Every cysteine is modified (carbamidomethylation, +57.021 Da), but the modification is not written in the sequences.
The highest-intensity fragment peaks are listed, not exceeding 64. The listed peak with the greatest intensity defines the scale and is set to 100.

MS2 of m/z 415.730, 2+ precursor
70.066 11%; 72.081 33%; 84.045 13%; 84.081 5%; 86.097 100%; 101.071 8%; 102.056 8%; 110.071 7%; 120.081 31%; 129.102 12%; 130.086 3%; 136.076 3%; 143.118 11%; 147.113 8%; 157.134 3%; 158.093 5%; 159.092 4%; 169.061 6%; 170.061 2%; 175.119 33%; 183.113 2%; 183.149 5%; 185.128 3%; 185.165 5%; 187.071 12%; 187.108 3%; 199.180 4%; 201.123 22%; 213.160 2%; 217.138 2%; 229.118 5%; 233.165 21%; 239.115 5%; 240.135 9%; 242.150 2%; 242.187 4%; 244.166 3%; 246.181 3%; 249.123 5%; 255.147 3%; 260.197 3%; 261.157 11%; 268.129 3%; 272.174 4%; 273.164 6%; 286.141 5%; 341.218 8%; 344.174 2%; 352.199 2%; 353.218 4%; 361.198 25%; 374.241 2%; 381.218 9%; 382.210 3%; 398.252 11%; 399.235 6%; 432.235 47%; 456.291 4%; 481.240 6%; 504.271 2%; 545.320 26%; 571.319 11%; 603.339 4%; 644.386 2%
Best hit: EGVLAWR
Probability: 0.99
Chemical formula: C38H59N11O10
Theoretical neutral mass: 829.4446 Da
Backbone bonds with an ion: 5 of 6
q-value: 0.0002
Protein: Vitellogenin domain-containing protein (PSYICH_LOCUS9674, A0A9P0D1N7)
Species: Psylliodes chrysocephalus
Observed mass: 829.445 Da
Peaks accounted for:
ion	m/z
Imm-V	72.081
Imm-E-H2O	84.045
Imm-L/I	86.097
a1	102.056
int(LA-CO)	157.134
y1-NH3	158.093
Imm-W	159.092
b2-H2O	169.061
y1	175.119
int(LA)	185.128
int(VL-CO)	185.165
b2	187.071
int(VL)	213.160
b3-H2O	268.129
y4++	273.164
b3	286.141
int(GVLA)	341.218
y2-NH3	344.174
y2	361.198
y3	432.235
y4	545.320
y5	644.386

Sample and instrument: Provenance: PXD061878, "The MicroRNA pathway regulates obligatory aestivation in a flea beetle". Species of origin: Psylliodes chrysocephalus. Conditions of this sample: material: whole body, adult females (pool of 4). Enzymatic digestion was performed using trypsin. The instrument was Q Exactive, and the fragmentation method was HCD.